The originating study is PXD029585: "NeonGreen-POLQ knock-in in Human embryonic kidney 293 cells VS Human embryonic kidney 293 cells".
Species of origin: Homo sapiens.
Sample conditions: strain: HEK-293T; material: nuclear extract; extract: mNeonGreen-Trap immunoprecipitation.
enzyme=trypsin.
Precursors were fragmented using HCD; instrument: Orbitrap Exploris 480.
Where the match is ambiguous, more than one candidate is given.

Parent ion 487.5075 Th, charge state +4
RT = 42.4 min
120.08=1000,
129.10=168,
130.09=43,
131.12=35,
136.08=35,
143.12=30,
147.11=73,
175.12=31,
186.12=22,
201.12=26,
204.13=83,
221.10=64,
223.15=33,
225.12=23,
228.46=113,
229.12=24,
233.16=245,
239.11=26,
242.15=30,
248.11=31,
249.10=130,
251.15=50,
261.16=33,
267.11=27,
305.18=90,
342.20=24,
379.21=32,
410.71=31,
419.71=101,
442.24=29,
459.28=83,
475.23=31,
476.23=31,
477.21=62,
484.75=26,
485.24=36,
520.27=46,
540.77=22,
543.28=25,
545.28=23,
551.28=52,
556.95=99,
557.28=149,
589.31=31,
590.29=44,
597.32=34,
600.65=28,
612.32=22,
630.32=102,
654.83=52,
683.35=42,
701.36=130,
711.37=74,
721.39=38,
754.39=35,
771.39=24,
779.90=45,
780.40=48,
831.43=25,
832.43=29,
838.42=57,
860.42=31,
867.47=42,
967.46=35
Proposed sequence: FIQHLDLIEHASTHTGK 99%
Modified residues: none; Monoisotopic mass: 1946.0010 Da; Matched intensity: 76%; Backbone bonds with an ion: 16 of 16; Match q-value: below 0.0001; Protein: Zinc finger and SCAN domain-containing protein 26 (ZSCAN26, Q16670); Protein positions: 240-256; Measured neutral mass: 1946.001 Da; Order not shown by the fragments: none
Fragment assignments:
120.08=1000 F immonium,
129.10=168 y1-H2O,
130.09=43 y1-NH3,
131.12=35 unknown,
136.08=35 unknown,
143.12=30 unknown,
147.11=73 y1,
175.12=31 unknown,
186.12=22 y2-H2O,
201.12=26 LD-CO internal,
204.13=83 y2,
221.10=64 TH-H2O internal,
223.15=33 HL-CO internal,
225.12=23 unknown,
228.46=113 unknown,
229.12=24 LD internal,
233.16=245 a2,
239.11=26 TH internal,
242.15=30 IQ internal,
248.11=31 unknown,
249.10=130 EH-H2O internal,
251.15=50 HL internal,
261.16=33 b2,
267.11=27 EH internal,
305.18=90 y3,
342.20=24 LDL internal,
379.21=32 IQH internal,
410.71=31 y8-H2O^2,
419.71=101 y8^2,
442.24=29 y4,
459.28=83 unknown,
475.23=31 y9-H2O^2,
476.23=31 unknown,
477.21=62 unknown,
484.75=26 unknown,
485.24=36 unknown,
520.27=46 y14^3,
540.77=22 y10^2,
543.28=25 y5,
545.28=23 unknown,
551.28=52 unknown,
556.95=99 unknown,
557.28=149 unknown,
589.31=31 unknown,
590.29=44 unknown,
597.32=34 y11^2,
600.65=28 y16^3,
612.32=22 y6-H2O,
630.32=102 y6,
654.83=52 y12^2,
683.35=42 y7-H2O,
701.36=130 y7,
711.37=74 y13^2,
721.39=38 unknown,
754.39=35 b6,
771.39=24 y14-NH3^2,
779.90=45 y14^2,
780.40=48 y14^2 M+1,
831.43=25 unknown,
832.43=29 unknown,
838.42=57 y8,
860.42=31 unknown,
867.47=42 b7,
967.46=35 y9